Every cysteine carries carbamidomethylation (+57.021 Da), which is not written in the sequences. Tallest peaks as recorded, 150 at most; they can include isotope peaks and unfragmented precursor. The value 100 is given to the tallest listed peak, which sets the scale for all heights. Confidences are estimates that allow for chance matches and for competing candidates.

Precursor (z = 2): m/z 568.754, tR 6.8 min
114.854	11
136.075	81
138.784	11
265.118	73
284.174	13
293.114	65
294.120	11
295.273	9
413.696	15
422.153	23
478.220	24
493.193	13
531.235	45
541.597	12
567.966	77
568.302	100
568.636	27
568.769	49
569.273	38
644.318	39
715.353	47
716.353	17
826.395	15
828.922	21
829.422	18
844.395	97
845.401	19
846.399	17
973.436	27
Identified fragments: 284.174 (y2), 531.235 (y4), 644.318 (y5), 715.353 (y6), 844.395 (y7), 973.436 (y8), 293.114 (b2), 422.153 (b3), 493.193 (b4), 826.395 (y7-H2O), 413.696 (y7-H2O++), 478.220 (y8-H2O++), 265.118 (a2), 136.075 (imm(Y)), 294.120 (b2 iso1), 716.353 (y6 iso1), 845.401 (y7 iso1), 846.399 (y7 iso2)
Top hit: YEEAISCHK
Assignment confidence: confident, 99%
PTMs: only the fixed ones | Bond coverage: 6 of 8 | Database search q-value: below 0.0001 | Organism: Homo sapiens | Measured neutral mass: 1135.493 Da

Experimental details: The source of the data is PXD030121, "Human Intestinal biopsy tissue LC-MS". Taxon: Homo sapiens. Sample conditions: material: colon biopsy tissue; clinical group: severe ulcerative colitis; treatment: none (no infliximab history). Digestion of the proteins employed trypsin. The instrument in this experiment was Orbitrap Exploris 480; ions were fragmented by HCD.